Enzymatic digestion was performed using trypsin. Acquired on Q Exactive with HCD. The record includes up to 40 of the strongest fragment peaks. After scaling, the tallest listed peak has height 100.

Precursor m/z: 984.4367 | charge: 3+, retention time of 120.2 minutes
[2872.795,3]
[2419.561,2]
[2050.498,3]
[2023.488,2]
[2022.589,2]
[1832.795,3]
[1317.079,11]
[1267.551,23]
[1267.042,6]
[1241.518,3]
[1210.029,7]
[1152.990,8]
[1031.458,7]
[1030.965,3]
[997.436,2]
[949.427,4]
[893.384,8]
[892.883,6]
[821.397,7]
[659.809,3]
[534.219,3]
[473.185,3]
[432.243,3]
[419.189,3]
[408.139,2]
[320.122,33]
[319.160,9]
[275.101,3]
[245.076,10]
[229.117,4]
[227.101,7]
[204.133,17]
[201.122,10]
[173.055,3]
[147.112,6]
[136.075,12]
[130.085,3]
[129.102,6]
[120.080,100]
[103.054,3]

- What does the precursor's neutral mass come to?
  Evaluating 3 × (m/z − 1.00728) gives 2950.288 Da.

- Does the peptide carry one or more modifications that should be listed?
  No.

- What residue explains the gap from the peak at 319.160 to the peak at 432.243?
  They sit 113.083 apart, and that matches leucine or isoleucine (L/I) (residue mass 113.084).

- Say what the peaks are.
  immonium F at 120.080 | b3 at 320.122 | y2 at 204.133 | immonium Y at 136.075 | b22^2+ at 1317.079 | int. DE at 245.076 | int. DL-CO at 201.122 | y3 at 319.160 | y19^2+ at 1152.990 | y15^2+ iso1 at 893.384 | y7 at 821.397 | int. PE at 227.101 | y1 at 147.112 | y21^2+ at 1267.042 | y1-H2O at 129.102 | y15^2+ at 892.883 | int. DL at 229.117 | y16^2+ at 949.427 | y4 at 432.243 | y1-NH3 at 130.085 | b4 at 419.189 | y17^2+ at 1030.965 | int. DLDE at 473.185 | y11^2+ at 659.809 | b2 at 173.055 | b5 at 534.219 | int. DEY at 408.139

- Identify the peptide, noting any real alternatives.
  DGFVDLDEYIGDMYRPEDYPELDGK
Probability: 0.99

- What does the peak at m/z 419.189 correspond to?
  The signal at m/z 419.189 corresponds to b4, namely the first 4 residues (DGFV), charge 1+.

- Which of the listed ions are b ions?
  b2, b3, b4, b5 and b22.

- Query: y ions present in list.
  y1, y2, y3, y4, y7, y11, y15, y16, y17, y19 and y21.